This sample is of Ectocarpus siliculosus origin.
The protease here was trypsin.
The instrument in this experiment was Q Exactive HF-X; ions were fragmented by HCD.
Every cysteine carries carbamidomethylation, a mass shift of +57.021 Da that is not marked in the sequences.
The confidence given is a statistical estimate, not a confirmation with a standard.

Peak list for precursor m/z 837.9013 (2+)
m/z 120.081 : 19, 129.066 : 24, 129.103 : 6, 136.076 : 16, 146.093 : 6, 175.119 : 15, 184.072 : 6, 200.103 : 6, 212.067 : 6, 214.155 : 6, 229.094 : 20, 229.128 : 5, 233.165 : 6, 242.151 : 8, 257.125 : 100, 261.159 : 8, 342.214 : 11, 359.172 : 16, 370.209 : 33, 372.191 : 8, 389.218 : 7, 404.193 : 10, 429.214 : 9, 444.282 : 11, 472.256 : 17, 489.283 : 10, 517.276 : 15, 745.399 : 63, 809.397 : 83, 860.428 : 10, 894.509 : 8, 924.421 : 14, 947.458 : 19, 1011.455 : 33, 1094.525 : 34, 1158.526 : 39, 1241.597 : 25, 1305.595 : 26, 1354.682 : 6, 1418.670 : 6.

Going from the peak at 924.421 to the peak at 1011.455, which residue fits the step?
The two peaks differ by 87.034; this matches serine (S), residue mass 87.032.

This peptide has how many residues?
Number of residues: 15.

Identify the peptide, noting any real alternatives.
GAQLFFSDPSGM(ox)FVR [secure]

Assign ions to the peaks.
120.081: immonium F, 129.066: b2, 175.119: y1, 200.103: int AQ, 214.155: int QL-CO, 229.128: a3, 233.165: int LF-CO, 242.151: int QL, 257.125: b3, 261.159: int LF, 342.214: a4, 370.209: b4, 389.218: int QLF, 489.283: a5, 517.276: b5, 745.399: y7-CH4SO, 809.397: y7, 860.428: y8-CH4SO, 924.421: y8, 947.458: y9-CH4SO, 1011.455: y9, 1094.525: y10-CH4SO, 1158.526: y10, 1241.597: y11-CH4SO, 1305.595: y11, 1354.682: y12-CH4SO, 1418.670: y12

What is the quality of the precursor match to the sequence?
That is an error of +0.5 ppm, since the calculated m/z is 837.9009.

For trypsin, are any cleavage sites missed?
No missed cleavages.

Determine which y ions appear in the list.
y1, y7, y8, y9, y10, y11 and y12.

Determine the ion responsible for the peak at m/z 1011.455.
m/z 1011.455 = y9; the last 9 residues (SDPSGMFVR), charge 1+.